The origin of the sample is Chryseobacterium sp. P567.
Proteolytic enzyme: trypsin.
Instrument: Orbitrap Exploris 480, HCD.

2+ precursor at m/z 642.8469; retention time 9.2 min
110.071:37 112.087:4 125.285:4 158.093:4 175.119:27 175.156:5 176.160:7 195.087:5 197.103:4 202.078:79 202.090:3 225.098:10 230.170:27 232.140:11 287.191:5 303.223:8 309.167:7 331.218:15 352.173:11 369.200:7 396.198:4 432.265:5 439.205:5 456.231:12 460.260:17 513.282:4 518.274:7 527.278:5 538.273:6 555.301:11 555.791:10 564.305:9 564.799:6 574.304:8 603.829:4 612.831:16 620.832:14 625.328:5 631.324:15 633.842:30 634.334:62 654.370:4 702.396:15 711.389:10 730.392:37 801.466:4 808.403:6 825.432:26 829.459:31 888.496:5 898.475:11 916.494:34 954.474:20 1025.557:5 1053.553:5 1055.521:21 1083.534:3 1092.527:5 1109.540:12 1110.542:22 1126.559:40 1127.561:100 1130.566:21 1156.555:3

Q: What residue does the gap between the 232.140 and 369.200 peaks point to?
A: Gap 137.060: histidine (H), residue mass 137.059.

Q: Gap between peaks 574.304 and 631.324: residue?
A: With a residue mass of 57.021, glycine (G) matches the gap of 57.020.

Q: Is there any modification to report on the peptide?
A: Yes, specifically a TMT 6/10/11-plex tag on the N-terminus.

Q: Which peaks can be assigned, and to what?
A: 175.12 (y1 +R), 232.14 (y2 +G), 369.20 (y3 +H), 456.23 (y4 +S), 555.30 (y5 +V), 654.37 (y6 +V), 711.39 (y7 +G), 825.43 (y8 +N), 954.47 (y9 +E), 331.22 (b1 +(+229.16)-T), 460.26 (b2 +E), 574.30 (b3 +N), 631.32 (b4 +G), 730.39 (b5 +V), 829.46 (b6 +V), 916.49 (b7 +S), 1053.55 (b8 +H), 527.28 (b8^2), 555.79 (b9^2 +G), 158.09 (y1-NH3), 352.17 (y3-NH3), 439.21 (y4-NH3), 538.27 (y5-NH3), 808.40 (y8-NH3), 898.48 (b7-H2O), 518.27 (b8-H2O^2), 303.22 (a1), 432.27 (a2), 702.40 (a5), 801.47 (a6), 888.50 (a7), 1025.56 (a8), 633.84 (p-H2O^2), 634.33 (p-NH3^2), 195.09 (internal HG), 197.10 (internal SH-CO), 225.10 (internal SH), 110.07 (imm H), 112.09 (imm R-NH3), 230.17 (cleaved tag)

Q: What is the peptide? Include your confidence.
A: (+229.16)-TENGVVSHGR
Confidence: very high
Other possibilities: none close